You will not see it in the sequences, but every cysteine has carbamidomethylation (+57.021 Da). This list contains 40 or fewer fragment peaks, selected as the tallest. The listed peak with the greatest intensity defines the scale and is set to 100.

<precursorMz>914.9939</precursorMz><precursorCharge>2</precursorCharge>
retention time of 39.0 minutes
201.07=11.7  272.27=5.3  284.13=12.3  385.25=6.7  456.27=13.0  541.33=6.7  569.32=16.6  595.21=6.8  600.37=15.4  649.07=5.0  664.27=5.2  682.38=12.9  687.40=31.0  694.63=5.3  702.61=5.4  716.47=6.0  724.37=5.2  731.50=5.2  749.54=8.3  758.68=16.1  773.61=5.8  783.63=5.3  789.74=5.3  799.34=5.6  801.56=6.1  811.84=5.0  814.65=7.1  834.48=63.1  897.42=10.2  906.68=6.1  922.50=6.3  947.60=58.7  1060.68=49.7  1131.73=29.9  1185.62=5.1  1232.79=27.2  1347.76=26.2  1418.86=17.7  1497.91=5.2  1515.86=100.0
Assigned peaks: y2 +PR (272.27) | y6 (600.37) | y7 +S (687.40) | y8 +F (834.48) | y9 +L (947.60) | y10 +L (1060.68) | y11 +A (1131.73) | y12 +T (1232.79) | y13 +D (1347.76) | y14 +A (1418.86) | y15 +P (1515.86) | y15^2 (758.68) | b2 +EA (201.07) | y15-H2O (1497.91) | y15-H2O^2 (749.54) | a6 (569.32)
Proposed peptides:
1. EAIPADTALLFSGVATPR | 99%
Elemental formula: C82H133N21O26
Precursor error: +0.1 ppm
Cleavages seen: 12 of 17
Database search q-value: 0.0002
Stretches of unproven order: E1-A2, G13-T16, P17-R18

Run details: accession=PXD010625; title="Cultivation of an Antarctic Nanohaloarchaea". Conditions of this sample: run type: fraction series; organism: Candidatus Nanohaloarchaeum antarcticus with Halorubrum lacusprofundi (enrichment co-culture); material: cells (whole cell protein extract); extract: SDS-PAGE gel slice, in-gel trypsin digest; fraction: gel slice 95-175 kDa. Peptides were produced with trypsin as the protease. Acquisition was done on Orbitrap Fusion Lumos. Fragment m/z values are accurate only to about 0.5.